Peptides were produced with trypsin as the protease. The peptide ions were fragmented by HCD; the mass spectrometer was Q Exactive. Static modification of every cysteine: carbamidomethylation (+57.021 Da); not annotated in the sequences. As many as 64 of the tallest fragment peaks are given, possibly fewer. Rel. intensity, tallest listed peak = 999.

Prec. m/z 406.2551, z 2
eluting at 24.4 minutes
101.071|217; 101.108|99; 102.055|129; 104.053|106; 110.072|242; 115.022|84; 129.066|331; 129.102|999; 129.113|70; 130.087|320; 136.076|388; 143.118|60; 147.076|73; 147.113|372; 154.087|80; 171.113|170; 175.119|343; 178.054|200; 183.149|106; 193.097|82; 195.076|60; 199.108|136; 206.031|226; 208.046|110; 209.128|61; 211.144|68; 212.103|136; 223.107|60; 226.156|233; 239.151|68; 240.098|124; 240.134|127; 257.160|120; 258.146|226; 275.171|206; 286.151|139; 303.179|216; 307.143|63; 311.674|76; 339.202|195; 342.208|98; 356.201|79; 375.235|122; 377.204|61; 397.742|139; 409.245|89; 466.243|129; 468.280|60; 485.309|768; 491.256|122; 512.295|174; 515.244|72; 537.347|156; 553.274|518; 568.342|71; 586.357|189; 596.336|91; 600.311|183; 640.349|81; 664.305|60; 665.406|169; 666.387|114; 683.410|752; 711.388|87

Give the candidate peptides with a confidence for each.
#1 KPTPIQK: 0.99

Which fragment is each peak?
y1-H2O: 129.102
y4: 485.309
y6: 683.410
y1: 147.113
y1-NH3: 130.087
b2: 226.156
y2-NH3: 258.146
Imm-Q: 101.071
y2: 275.171
internal PIQ: 339.202
y5: 586.357
b6: 665.406
parent-NH3²⁺: 397.742
y2-H2O: 257.160
y6-NH3: 666.387
a1: 101.108
y6²⁺: 342.208
internal PTPI: 409.245
y5-H2O: 568.342
b2-NH3: 209.128
y4-NH3: 468.280

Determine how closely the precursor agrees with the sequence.
The error is -0.9 ppm relative to the theoretical m/z of 406.2554.

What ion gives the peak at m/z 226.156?
The m/z 226.156 peak is b2, meaning the first 2 residues (KP), charge 1+.

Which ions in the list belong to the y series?
y1, y2, y4, y5 and y6.